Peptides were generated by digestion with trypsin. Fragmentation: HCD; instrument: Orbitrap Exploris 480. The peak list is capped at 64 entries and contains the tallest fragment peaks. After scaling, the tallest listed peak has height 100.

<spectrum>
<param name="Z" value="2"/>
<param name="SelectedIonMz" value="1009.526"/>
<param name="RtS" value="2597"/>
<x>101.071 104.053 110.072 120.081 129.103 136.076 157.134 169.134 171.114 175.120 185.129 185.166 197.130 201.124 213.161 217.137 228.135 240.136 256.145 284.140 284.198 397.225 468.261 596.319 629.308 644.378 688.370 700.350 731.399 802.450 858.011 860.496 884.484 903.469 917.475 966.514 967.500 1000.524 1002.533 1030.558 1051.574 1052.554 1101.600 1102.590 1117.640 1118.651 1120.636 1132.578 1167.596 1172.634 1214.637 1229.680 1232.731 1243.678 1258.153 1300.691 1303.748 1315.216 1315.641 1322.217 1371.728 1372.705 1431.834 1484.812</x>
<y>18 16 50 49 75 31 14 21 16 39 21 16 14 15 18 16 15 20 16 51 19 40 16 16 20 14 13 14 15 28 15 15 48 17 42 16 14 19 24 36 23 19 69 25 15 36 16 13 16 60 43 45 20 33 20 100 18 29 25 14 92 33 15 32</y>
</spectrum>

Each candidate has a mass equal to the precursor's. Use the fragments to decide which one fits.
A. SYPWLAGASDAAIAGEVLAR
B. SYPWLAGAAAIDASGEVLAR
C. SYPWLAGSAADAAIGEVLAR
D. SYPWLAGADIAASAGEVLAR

The peptide is SYPWLAGAAAIDASGEVLAR (B). b and y ions matched to peaks: 8 for A, 13 for B, 7 for C and 9 for D.

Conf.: 99%
Fragment ions: 136.076 immonium Y; 175.120 y1; 284.198 internal-VLA; 397.225 internal-PWL; 468.261 internal-PWLA; 596.319 internal-PWLAGA; 629.308 b5-H2O; 644.378 y6; 700.350 b6-H2O; 731.399 y7; 802.450 y8; 884.484 y18++; 917.475 y9; 1000.524 precursor-H2O++; 1030.558 y10; 1101.600 y11; 1172.634 y12; 1243.678 y13; 1300.691 y14; 1371.728 y15; 1484.812 y16